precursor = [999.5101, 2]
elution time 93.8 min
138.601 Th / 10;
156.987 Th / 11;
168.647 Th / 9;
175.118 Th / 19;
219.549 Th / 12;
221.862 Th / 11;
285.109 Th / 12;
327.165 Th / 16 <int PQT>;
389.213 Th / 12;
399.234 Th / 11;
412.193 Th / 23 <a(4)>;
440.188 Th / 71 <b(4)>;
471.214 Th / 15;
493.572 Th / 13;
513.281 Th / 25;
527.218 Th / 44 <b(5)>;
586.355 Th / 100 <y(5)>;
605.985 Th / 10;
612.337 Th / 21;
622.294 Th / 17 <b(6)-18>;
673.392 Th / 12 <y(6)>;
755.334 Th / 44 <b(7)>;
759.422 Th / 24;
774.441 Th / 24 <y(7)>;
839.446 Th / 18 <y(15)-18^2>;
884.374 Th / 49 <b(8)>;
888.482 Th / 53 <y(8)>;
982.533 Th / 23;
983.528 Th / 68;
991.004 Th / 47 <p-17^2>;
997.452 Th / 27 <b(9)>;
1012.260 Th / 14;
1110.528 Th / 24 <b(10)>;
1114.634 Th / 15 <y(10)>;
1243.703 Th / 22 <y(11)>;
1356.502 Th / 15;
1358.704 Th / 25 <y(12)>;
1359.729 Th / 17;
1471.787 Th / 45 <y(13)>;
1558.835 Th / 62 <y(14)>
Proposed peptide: SSQHSLDELINTSPQTIK (confidence 99%)
Modified residues: none | Formula: C84H140N24O32 | Theoretical neutral mass: 1997.0065 Da | Mass error: -0.5 ppm | Share of listed intensity explained: 68% | Bond coverage: 10 of 17 | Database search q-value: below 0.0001 | Organism: Mus musculus | Observed mass: 1997.006 Da | Residues whose order the peaks leave open: S1-H4, P14-K18

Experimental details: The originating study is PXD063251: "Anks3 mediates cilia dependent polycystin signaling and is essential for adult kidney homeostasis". The sample comes from Mus musculus. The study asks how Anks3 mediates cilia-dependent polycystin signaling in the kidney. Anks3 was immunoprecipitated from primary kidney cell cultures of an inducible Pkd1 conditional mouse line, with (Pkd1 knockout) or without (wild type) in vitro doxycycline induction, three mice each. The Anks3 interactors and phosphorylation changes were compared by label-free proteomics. Conditions of this sample: strain: Pkd1 flox/flox; Pax8rtTA; TetOCre; material: primary kidney cell culture; extract: anti-Anks3 immunoprecipitate, 75 kDa gel band. Protein digestion was performed with trypsin. The instrument used was Q Exactive Plus.